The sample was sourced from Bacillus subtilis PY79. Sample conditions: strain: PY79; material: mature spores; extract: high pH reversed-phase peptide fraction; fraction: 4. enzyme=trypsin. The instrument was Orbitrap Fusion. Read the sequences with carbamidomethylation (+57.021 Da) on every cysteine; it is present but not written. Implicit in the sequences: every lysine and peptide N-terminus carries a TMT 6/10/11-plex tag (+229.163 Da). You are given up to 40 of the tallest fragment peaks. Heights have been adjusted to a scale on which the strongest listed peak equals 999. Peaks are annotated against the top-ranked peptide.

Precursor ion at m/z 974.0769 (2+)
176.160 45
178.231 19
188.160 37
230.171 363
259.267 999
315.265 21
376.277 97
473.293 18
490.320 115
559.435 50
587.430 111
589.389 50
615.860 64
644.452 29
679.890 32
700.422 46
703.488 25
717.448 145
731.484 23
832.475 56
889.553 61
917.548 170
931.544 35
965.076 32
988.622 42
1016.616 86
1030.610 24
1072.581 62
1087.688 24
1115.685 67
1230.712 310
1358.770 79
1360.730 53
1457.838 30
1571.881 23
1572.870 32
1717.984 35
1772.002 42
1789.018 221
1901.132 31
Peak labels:
mz,ion
230.171,cleaved tag
376.277,y1
473.293,y2-NH3
490.320,y2
559.435,a1
587.430,b1
589.389,y3
615.860,b8++
644.452,b2
679.890,b9++
700.422,y4-NH3
703.488,a3
717.448,y4
731.484,b3
832.475,y5
889.553,a5
917.548,b5
931.544,y6
965.076,precursor-H2O++
988.622,a6
1016.616,b6
1030.610,y7
1087.688,a7
1115.685,b7
1230.712,b8
1358.770,b9
1360.730,y11
1457.838,b10
1571.881,b11
Ranked matches:
* KGSGEVVDQVNK	99%
Elemental formula: C76[13C]12H150N19[15N]3O26; Bond coverage: 10 of 11; Protein's organism: Bacillus subtilis; Neutral mass: 1946.139 Da; Order taken from the database: G4-E5